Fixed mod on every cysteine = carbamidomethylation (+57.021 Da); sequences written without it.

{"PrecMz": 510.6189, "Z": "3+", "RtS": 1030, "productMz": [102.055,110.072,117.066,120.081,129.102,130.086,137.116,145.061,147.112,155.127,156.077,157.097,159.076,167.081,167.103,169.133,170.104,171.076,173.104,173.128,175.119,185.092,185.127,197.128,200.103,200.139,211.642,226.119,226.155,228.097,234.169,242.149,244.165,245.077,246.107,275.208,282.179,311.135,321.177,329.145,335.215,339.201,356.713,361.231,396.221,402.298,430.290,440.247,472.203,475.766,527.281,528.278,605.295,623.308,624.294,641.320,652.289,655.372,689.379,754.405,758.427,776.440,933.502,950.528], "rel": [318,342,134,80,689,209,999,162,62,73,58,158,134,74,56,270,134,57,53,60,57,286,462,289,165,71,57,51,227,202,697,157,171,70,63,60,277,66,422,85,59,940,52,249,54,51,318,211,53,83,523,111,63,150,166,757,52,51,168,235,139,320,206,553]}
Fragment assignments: 117.066 -> a2+, 145.061 -> b2+, 159.076 -> int(GT), 169.133 -> int(PV-CO), 170.104 -> y3++, 185.127 -> y1+, 197.128 -> int(PV), 228.097 -> b3-H2O+, 234.169 -> int(PK[Label:13C(6)15N(2)]), 242.149 -> y2+, 246.107 -> b3+, 329.145 -> b4-H2O+, 335.215 -> int(TPK[Label:13C(6)15N(2)]), 339.201 -> y3+, 430.290 -> int(PK[Label:13C(6)15N(2)]PV), 440.247 -> y4+, 475.766 -> y9++, 527.281 -> y5+, 623.308 -> y6-H2O+, 624.294 -> y6-NH3+, 641.320 -> y6+, 754.405 -> y7+, 758.427 -> b8-H2O+, 776.440 -> b8+, 933.502 -> y9-NH3+, 950.528 -> y9+
Match: SGTTPK[Label:13C(6)15N(2)]PVINSTPGR[Label:13C(6)15N(4)]
Match probability: 99%
Mods: a heavy SILAC label on K6 and a heavy SILAC label on R15
Precursor mass error: +1.3 ppm
Bond coverage: 10 of 14
Protein: Cell division cycle 5-like protein (CDC5L, Q99459)
Protein positions: 427-441
Taxon: Homo sapiens
Order not shown by the fragments: S1-G2, T4-K6, P7-V8

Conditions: The sample under study is from Homo sapiens. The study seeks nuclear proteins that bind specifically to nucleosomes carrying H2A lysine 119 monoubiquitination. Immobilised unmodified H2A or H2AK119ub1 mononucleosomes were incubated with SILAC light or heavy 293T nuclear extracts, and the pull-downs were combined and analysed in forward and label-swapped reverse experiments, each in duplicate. Sample details: strain: HEK293T; material: nuclear extract pull-down; extract: mononucleosome pull-down, in-gel digest; bait: H2AK119ub1 mononucleosome and unmodified H2A mononucleosome mixed. Protein cleavage by trypsin. Setup: Q Exactive, HCD.